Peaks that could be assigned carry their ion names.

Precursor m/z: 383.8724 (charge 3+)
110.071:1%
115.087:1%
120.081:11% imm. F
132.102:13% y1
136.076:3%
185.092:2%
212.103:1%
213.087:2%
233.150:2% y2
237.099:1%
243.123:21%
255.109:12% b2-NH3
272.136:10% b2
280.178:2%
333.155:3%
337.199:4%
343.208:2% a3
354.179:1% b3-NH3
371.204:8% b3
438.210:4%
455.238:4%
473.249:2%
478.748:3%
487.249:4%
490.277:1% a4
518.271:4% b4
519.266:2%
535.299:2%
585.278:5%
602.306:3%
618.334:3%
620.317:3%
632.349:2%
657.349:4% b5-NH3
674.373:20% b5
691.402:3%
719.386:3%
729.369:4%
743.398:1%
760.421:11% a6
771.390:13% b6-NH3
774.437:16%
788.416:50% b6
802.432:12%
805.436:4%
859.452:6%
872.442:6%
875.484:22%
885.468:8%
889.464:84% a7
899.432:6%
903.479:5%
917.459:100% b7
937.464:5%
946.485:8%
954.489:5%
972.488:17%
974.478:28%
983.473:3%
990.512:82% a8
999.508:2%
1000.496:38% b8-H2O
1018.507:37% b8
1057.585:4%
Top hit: DRVFRNETL
Confidence: 99%
Modified residues: none
Molecular formula: C49H80N16O16
Calculated mass: 1148.5938 Da
Precursor mass error: +1.3 ppm
Explained intensity: 67%
Cleavages seen: 7 of 8
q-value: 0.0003
Protein match: Phenylalanine--tRNA ligase alpha subunit (FARSA, Q9Y285)
Location: 354-362
Measured neutral mass: 1148.595 Da
Stretches of unproven order: D1-R2

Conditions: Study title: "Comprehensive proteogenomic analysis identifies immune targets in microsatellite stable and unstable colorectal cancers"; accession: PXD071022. The sample was taken from Homo sapiens. Sample details: material: primary tumor tissue (colon); clinical group: colorectal adenocarcinoma; extract: HLA class I peptides (W6/32 immunoprecipitation). The analysis was done without digesting the sample with a protease. Acquired on Orbitrap Ascend.